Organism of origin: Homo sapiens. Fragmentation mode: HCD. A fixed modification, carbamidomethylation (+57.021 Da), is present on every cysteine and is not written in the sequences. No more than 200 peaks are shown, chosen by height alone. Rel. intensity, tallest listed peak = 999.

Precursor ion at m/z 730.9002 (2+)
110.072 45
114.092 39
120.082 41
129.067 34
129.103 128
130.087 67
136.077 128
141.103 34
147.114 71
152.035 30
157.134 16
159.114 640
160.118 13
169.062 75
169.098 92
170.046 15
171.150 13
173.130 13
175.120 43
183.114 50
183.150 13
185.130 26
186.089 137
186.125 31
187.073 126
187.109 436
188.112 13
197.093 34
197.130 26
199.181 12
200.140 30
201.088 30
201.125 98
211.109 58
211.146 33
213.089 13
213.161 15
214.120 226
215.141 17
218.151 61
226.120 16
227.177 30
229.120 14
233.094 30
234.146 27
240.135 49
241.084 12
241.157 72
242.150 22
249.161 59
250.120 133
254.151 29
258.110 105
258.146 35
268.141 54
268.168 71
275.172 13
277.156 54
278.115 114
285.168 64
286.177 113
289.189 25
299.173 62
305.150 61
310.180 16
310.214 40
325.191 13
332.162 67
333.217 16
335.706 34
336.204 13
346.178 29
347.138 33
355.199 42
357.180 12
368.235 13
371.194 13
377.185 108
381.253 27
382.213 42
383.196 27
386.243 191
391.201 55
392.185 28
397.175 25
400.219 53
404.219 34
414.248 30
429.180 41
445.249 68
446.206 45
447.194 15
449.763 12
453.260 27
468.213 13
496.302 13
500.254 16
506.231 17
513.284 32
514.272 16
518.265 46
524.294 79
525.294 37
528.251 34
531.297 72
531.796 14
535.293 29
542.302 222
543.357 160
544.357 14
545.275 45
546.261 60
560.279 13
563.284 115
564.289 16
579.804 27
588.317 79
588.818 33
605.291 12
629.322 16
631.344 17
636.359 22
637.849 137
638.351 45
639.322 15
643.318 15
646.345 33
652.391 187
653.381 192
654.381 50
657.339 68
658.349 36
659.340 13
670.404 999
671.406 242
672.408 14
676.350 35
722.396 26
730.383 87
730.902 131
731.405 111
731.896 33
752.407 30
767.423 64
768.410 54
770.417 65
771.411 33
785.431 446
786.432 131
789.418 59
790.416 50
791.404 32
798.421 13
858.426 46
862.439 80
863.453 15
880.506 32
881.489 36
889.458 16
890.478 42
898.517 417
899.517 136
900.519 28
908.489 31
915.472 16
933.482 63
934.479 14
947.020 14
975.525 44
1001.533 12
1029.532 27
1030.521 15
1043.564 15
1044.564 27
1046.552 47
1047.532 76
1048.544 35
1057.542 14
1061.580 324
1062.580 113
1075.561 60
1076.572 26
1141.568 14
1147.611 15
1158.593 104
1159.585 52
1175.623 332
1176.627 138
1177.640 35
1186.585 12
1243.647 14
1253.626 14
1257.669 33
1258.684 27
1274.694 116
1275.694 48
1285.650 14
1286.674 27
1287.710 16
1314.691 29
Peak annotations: 147.114 (y1 +K); 218.151 (y2 +A); 289.189 (y3 +A); 386.243 (y4 +P); 670.404 (y6 +QR); 335.706 (y6²⁺); 785.431 (y7 +D); 898.517 (y8 +I); 449.763 (y8²⁺); 1061.580 (y9 +Y); 531.297 (y9²⁺); 1175.623 (y10 +N); 588.317 (y10²⁺); 1274.694 (y11 +V); 637.849 (y11²⁺); 187.109 (b2 +SV); 286.177 (b3 +V); 400.219 (b4 +N); 563.284 (b5 +Y); 791.404 (b7 +ID); 1075.561 (b9 +QR); 1243.647 (b11 +PA); 1314.691 (b12 +A); 129.103 (y1-H2O); 130.087 (y1-NH3); 200.140 (y2-H2O); 201.125 (y2-NH3); 368.235 (y4-H2O); 653.381 (y6-NH3); 767.423 (y7-H2O); 768.410 (y7-NH3); 880.506 (y8-H2O); 881.489 (y8-NH3); 1043.564 (y9-H2O); 1158.593 (y10-NH3); 579.804 (y10-NH3²⁺); 1257.669 (y11-NH3); 169.098 (b2-H2O); 268.168 (b3-H2O); 382.213 (b4-H2O); 383.196 (b4-NH3); 545.275 (b5-H2O); 546.261 (b5-NH3); 659.340 (b6-NH3); 1057.542 (b9-H2O); 159.114 (a2); 535.293 (a5); 730.902 (prec²⁺); 186.125 (internal VN-CO); 214.120 (internal VN); 229.120 (internal ID); 240.135 (internal PAA); 249.161 (internal YI-CO); 250.120 (internal NY-CO); 277.156 (internal YI); 278.115 (internal NY); 285.168 (internal QR); 357.180 (internal IDQ); 377.185 (internal VNY); 391.201 (internal NYI); 392.185 (internal YID); 453.260 (internal QRPA); 506.231 (internal NYID); 513.284 (internal IDQR); 136.077 (immonium Y); 160.118 (a2 isotope); 188.112 (b2 isotope); 336.204 (y6²⁺ isotope); 531.796 (y9²⁺ isotope); 564.289 (b5 isotope); 588.818 (y10²⁺ isotope); 638.351 (y11²⁺ isotope); 654.381 (y6-NH3 isotope); 671.406 (y6 isotope); 672.408 (y6 2nd isotope); 731.405 (prec²⁺ isotope); 786.432 (y7 isotope); 899.517 (y8 isotope); 900.519 (y8 2nd isotope); 1062.580 (y9 isotope); 1076.572 (b9 isotope); 1176.627 (y10 isotope); 1177.640 (y10 2nd isotope); 1275.694 (y11 isotope)
Putative IDs:
  SVVNYIDQRPAAK: secure, 99%
Theoretical neutral mass: 1459.7783 Da; Mass error: +5.1 ppm; Share of listed intensity explained: 66%; Protein match: Proton-activated chloride channel (PACC1, Q9H813); Organism: Homo sapiens; Neutral mass: 1459.786 Da; Order taken from the database: S1-V2, Q8-R9